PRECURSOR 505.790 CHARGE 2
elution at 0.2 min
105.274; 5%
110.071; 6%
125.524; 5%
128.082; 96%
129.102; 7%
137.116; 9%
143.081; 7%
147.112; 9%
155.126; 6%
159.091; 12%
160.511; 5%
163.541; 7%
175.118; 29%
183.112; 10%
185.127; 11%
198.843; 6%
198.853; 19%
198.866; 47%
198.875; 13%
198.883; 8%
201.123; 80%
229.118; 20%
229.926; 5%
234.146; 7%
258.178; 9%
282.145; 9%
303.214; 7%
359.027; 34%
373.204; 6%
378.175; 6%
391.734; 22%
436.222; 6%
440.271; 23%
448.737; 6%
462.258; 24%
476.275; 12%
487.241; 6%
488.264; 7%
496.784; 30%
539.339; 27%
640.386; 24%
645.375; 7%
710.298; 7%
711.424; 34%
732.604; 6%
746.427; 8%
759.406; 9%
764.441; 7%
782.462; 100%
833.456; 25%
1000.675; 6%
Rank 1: EVAATVHRK, 0.99
Mods: none
Elemental formula: C43H75N15O13
Matched intensity: 45%
Peak assignments: {"y(7)+": 782.462, "a(2)+": 201.123, "y(6)+": 711.424, "prec-H2O++": 496.784, "y(4)+": 539.339, "y(5)+": 640.386, "y(3)+": 440.271, "y(7)++": 391.734, "b(2)+": 229.118, "b(3)-H2O+": 282.145, "y(1)+": 147.112, "y(2)+": 303.214, "int AA": 143.081, "y(1)-H2O+": 129.102, "imm. H": 110.071}

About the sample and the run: The biological material was derived from Homo sapiens. Recorded for this sample: strain: HEK293; material: cells; extract: total proteome; method: SILAC labelling; fraction: 02. The protein sample was treated with trypsin for digestion. Peptides were fragmented with HCD.